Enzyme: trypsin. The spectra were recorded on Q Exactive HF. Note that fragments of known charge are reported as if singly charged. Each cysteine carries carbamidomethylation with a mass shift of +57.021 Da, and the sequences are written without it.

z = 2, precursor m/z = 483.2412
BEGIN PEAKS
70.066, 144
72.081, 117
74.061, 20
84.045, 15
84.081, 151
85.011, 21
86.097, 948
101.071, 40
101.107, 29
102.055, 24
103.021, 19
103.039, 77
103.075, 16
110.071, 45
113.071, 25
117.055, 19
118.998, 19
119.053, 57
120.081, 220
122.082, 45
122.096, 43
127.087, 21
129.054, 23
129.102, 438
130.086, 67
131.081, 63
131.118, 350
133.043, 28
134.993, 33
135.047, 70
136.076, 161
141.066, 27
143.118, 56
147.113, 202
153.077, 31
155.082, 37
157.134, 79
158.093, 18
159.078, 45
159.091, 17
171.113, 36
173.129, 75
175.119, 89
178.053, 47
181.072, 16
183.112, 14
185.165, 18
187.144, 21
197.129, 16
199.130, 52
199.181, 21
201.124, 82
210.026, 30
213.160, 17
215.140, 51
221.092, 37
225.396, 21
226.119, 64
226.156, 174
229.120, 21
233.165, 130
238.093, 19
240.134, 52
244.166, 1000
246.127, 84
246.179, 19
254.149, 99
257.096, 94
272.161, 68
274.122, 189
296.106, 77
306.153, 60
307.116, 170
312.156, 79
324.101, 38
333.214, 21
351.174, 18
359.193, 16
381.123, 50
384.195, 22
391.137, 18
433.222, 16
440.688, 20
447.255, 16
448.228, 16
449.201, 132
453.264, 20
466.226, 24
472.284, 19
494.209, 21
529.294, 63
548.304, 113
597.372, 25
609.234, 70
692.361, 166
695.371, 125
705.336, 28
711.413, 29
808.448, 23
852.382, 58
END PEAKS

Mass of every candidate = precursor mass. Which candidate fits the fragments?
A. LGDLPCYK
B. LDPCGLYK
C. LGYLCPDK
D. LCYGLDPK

Candidate D. Tally of matched b and y ions: 3 for A, 3 for B, 5 for C and 7 for D.

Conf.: high
Labelled peaks:
70.066,immonium P
84.081,immonium K-17
86.097,immonium L/I
101.107,immonium K
129.102,y1-18
130.086,y1-17
133.043,immonium C(cam)
136.076,immonium Y
147.113,y1
226.156,y2-18
244.166,y2
246.127,a2
274.122,b2
359.193,y3
381.123,CYG internal
449.201,YGLD internal
494.209,b4
529.294,y5
692.361,y6